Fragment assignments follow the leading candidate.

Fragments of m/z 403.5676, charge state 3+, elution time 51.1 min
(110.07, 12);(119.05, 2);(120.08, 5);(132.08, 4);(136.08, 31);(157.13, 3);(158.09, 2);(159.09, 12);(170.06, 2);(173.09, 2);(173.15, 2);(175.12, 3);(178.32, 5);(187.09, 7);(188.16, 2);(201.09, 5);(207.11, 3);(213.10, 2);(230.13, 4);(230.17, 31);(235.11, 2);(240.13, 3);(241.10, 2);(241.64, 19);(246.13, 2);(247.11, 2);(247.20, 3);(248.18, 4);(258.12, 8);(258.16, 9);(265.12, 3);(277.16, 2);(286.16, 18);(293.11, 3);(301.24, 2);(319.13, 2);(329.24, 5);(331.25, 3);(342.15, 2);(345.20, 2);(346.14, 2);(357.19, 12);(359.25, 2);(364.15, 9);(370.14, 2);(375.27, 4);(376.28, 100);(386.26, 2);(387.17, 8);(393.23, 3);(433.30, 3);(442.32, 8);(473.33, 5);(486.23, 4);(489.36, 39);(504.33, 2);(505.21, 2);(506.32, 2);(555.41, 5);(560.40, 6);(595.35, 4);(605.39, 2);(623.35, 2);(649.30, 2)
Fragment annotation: y1 376.28; y2 489.36; y3 560.40; b2 286.16; b3 357.19; b4 486.23; b5 649.30; y1-NH3 359.25; a2 258.16; int AE-CO 173.09; int AE 201.09; int YA-CO 207.11; int WA-CO 230.13; int YA 235.11; int WA 258.12; int EY-CO 265.12; int EY 293.11; int AEY-H2O 346.14; int AEY 364.15; int WAE 387.17; imm Y 136.08; imm W 159.09; cleaved tag 230.17
Call: VWAEYALK(tmt)
Confidence: almost certain
Mods: a TMT 6/10/11-plex tag on K8
Theoretical neutral mass: 1207.6804 Da
Matched intensity: 67%
Protein's organism: Homo sapiens
Precursor neutral mass: 1207.681 Da

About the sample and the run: Organism: Homo sapiens. Enzyme: trypsin. For these measurements the instrument was Orbitrap Fusion Lumos and fragmentation was done by HCD.